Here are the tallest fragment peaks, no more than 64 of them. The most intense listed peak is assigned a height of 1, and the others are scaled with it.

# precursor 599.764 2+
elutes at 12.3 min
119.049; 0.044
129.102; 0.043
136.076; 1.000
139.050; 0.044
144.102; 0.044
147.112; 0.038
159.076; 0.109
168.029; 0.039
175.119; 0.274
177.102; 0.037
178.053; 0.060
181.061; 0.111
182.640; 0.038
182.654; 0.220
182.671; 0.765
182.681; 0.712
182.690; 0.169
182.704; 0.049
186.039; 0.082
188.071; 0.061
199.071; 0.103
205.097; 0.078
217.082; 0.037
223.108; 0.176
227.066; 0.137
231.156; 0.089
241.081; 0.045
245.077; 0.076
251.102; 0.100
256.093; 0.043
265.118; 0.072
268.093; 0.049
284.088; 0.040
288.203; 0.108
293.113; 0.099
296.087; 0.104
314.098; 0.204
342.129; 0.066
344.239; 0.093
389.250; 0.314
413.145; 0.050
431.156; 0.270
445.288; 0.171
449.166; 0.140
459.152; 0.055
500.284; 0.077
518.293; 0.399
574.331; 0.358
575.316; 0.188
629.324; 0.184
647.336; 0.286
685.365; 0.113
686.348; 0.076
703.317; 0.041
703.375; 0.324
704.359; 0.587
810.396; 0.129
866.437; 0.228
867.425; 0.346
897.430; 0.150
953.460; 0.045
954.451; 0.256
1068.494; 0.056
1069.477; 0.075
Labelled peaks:
mz,ion
136.076,imm Y
175.119,y1
217.082,a2
227.066,b2-H2O
245.077,b2
288.203,y2
314.098,b3-H2O
389.250,y3
500.284,y4-H2O
518.293,y4
686.348,y5-H2O
704.359,y5
867.425,y6
954.451,y7
1069.477,y8
Top hit: EDSYE(cam)ETIR (70%); or another sequence or form (30%)

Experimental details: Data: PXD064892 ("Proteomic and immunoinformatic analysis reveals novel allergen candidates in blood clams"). Enzyme used for proteolysis: trypsin. Mass spectrometer used: Orbitrap Exploris 240.